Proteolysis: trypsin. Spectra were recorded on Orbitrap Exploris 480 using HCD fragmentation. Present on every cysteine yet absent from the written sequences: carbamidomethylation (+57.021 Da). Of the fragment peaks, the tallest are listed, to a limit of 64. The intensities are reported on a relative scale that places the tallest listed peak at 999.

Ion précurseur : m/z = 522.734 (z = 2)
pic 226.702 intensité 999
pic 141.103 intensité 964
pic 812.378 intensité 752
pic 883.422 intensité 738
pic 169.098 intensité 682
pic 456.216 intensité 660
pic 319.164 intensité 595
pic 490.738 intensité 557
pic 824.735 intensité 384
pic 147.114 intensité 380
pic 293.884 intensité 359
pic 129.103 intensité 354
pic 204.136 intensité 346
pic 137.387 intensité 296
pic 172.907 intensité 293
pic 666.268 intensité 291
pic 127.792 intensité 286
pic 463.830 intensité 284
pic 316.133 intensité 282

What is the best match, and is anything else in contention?
PAM[+15.9949]CIHGDK, 0.99

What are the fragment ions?
| m/z | ion |
|---|---|
| 129.103 | y1-H2O |
| 141.103 | a2 |
| 147.114 | y1 |
| 169.098 | b2 |
| 316.133 | b3 |
| 319.164 | y3 |
| 490.738 | precursor-CH4SO^2+ |
| 812.378 | y7-CH4SO |
| 883.422 | y8-CH4SO |

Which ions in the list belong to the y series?
y1 and y3.